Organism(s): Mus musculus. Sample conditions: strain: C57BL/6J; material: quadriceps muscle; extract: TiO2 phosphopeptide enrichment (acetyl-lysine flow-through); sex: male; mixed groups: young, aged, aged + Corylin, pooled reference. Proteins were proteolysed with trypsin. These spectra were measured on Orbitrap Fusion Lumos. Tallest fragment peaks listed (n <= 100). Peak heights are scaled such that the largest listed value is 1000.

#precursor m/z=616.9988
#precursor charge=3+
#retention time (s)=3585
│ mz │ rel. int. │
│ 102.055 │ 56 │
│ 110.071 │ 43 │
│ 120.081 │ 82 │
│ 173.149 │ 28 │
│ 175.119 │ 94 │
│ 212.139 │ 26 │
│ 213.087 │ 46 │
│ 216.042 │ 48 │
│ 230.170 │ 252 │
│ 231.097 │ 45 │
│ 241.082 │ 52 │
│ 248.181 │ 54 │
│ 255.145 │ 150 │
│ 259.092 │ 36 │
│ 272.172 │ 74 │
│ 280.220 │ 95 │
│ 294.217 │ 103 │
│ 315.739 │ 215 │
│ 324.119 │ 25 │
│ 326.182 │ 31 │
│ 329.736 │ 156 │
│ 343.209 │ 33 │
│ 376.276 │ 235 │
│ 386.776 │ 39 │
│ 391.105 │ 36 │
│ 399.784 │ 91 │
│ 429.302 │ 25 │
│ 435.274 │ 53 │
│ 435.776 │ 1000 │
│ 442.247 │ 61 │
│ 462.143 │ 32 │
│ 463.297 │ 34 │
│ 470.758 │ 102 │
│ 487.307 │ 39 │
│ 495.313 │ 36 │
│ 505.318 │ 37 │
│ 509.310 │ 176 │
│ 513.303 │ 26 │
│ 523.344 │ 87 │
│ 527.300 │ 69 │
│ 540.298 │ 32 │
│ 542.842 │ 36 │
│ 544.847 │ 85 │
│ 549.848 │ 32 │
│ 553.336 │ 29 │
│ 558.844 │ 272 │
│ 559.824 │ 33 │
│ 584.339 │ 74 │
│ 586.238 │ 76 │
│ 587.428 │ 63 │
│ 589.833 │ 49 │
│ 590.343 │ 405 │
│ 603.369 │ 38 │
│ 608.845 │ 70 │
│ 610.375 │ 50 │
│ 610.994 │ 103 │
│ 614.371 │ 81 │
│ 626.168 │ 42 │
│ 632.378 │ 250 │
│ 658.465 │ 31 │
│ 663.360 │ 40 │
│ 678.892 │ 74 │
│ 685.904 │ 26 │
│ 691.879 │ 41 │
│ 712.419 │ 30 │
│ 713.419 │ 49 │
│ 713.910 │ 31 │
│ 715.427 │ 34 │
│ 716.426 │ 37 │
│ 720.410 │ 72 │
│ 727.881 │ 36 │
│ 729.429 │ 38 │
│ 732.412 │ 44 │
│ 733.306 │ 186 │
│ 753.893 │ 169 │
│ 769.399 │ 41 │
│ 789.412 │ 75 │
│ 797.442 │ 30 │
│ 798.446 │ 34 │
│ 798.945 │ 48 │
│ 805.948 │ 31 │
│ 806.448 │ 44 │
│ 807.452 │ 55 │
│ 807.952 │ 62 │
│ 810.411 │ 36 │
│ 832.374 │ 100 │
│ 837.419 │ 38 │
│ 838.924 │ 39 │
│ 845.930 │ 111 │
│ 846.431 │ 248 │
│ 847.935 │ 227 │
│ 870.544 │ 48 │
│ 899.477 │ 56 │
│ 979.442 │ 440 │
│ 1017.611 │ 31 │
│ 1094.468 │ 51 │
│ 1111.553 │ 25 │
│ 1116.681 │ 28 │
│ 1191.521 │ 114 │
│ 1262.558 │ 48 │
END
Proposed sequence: [+229.1629]-K[+229.1629]APDFVFY[+79.9663]APR - 99%
Mods: a TMT 6/10/11-plex tag on the N-terminus, a TMT 6/10/11-plex tag on K1 and phosphorylation on Y8; Monoisotopic mass: 1847.9741 Da; Precursor error: +0.3 ppm; Intensity explained: 51%; Cleavages seen: 10 of 10; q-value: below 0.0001; Measured neutral mass: 1847.975 Da; Stretches of unproven order: none
Marked peaks:
120.081 imm(F)
175.119 y1
213.087 PD internal
216.042 imm(Y(ph))
230.170 intact tag
255.145 y2-NH3
272.172 y2
294.217 b1^2
326.182 y3-NH3
329.736 b2^2
343.209 y3
391.105 FY[+79.9663] internal
435.776 b4^2
462.143 FY[+79.9663]A internal
509.310 b5^2
558.844 b6^2
584.339 precursor-H3PO4^3
586.238 y4
587.428 b1
610.994 precursor-H2O^3
632.378 b7^2
658.465 b2
733.306 y5
753.893 b8^2
789.412 b9^2
832.374 y6
870.544 b4
979.442 y7
1017.611 b5
1094.468 y8
1116.681 b6
1191.521 y9
1262.558 y10